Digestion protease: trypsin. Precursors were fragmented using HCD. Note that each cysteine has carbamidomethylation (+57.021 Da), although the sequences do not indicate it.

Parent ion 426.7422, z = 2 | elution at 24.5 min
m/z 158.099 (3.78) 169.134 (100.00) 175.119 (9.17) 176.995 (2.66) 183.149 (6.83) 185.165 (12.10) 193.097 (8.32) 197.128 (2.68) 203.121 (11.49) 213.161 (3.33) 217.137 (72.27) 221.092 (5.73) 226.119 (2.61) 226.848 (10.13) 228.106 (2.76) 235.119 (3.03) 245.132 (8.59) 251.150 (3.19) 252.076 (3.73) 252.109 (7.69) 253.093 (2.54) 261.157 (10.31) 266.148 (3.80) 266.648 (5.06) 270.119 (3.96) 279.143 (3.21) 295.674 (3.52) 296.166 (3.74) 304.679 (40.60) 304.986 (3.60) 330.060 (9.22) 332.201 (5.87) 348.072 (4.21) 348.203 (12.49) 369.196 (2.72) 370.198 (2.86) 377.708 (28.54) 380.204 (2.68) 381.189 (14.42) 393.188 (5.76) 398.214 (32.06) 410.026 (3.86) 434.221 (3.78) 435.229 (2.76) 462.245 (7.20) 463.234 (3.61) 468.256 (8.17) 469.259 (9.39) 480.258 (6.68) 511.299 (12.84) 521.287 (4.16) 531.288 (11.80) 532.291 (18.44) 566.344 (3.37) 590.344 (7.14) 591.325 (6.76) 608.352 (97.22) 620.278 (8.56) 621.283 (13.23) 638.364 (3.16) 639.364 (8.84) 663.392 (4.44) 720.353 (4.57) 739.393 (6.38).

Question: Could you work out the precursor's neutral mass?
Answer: 851.470 Da, where the mass equals 2 times (m/z − 1.00728).

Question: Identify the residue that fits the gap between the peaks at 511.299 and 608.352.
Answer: The spacing of 97.053 matches proline (P), whose residue mass is 97.053.

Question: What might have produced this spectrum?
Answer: LMPLHNK
Match confidence: firm

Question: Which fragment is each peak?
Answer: a2+ (217.137); b2+ (245.132); int. LH (251.150); int. HN (252.109); y2+ (261.157); y5-NH3++ (296.166); y5++ (304.679); int. PLH (348.203); y6++ (370.198); y3-H2O+ (380.204); y3-NH3+ (381.189); y3+ (398.214); int. PLHN (462.245); y4+ (511.299); y5-NH3+ (591.325); y5+ (608.352); y6+ (739.393)

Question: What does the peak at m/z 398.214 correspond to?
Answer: At m/z 398.214 the ion is y3+, which denotes the last 3 residues (HNK), charge 1+.

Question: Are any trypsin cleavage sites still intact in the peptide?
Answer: It has none.

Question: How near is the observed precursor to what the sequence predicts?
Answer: theoretical_mz=426.7416; error=+1.3 ppm.

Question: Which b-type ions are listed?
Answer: b2.